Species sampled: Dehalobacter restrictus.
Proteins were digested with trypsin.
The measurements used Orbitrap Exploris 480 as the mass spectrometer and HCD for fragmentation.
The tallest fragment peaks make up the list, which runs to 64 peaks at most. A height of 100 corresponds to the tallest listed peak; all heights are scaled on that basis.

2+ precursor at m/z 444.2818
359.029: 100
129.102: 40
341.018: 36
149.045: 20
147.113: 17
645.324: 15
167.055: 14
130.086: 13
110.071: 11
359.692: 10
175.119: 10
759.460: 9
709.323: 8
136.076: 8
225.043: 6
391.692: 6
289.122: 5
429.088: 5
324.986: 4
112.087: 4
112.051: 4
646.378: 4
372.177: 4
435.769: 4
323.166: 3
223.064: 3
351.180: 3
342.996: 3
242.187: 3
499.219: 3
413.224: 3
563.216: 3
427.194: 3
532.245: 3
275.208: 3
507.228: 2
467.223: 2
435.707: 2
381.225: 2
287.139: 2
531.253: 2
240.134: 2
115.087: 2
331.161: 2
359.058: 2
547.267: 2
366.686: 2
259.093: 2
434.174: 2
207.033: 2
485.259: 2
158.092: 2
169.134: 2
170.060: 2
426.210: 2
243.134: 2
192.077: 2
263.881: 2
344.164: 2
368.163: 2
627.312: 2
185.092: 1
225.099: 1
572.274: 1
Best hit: KLEELKK (weak, 45%); else KIEELKK (weak, 45%)
The I/L forms fit the peaks equally well.
Labelled peaks under the best match: y1-H2O at 129.102 | y1-NH3 at 130.086 | y1 at 147.113 | b2 at 242.187 | y2 at 275.208 | parent-NH3(2+) at 435.769 | y5 at 646.378 | y6 at 759.460